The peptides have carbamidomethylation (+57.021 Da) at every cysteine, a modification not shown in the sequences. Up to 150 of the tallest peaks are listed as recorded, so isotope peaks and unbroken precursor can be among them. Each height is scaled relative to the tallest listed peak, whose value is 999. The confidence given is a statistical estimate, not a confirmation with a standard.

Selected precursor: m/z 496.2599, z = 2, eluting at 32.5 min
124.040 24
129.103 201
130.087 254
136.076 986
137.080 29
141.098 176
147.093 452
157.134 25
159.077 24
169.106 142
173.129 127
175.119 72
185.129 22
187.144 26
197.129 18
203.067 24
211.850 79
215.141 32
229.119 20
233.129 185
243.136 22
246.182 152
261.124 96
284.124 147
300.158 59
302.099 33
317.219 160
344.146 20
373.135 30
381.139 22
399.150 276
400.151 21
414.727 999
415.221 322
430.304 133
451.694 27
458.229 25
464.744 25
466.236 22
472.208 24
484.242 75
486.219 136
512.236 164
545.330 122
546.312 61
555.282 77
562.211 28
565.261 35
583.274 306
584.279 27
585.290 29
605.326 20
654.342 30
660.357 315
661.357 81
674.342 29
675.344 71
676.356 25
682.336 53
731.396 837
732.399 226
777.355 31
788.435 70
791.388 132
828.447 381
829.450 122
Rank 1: YPADDIAVK (0.99)
Modifications: none | Molecular formula: C45H70N10O15 | Precursor mass error: +3.1 ppm | Intensity explained: 71% | Backbone bonds with an ion: 7 of 8 | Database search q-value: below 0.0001 | Species: Brucella abortus | Residues whose order the peaks leave open: V8-K9
Explained peaks: {"414.727": "y8++", "136.076": "Imm-Y", "731.396": "y7", "828.447": "y8", "660.357": "y6", "583.274": "internal PADDIA", "399.150": "internal PADD", "130.087": "y1-NH3", "732.399": "y7 iso1", "129.103": "y1-H2O", "233.129": "a2", "512.236": "internal PADDI", "317.219": "y3", "246.182": "y2", "284.124": "internal PAD", "430.304": "y4", "829.450": "y8 iso1", "545.330": "y5", "261.124": "b2", "661.357": "y6 iso1", "300.158": "internal DIA", "302.099": "internal ADD", "137.080": "Imm-Y iso1", "562.211": "b5", "584.279": "internal PADDIA iso1", "157.134": "internal IA-CO", "185.129": "internal IA", "400.151": "internal PADD iso1", "229.119": "internal DI", "344.146": "internal DDI"}

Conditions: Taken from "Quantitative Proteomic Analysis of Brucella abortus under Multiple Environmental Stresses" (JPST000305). The sample derives from Brucella abortus. Sample details: strain: 104-M; material: cells. The protease here was trypsin. The peptides were measured on Q Exactive.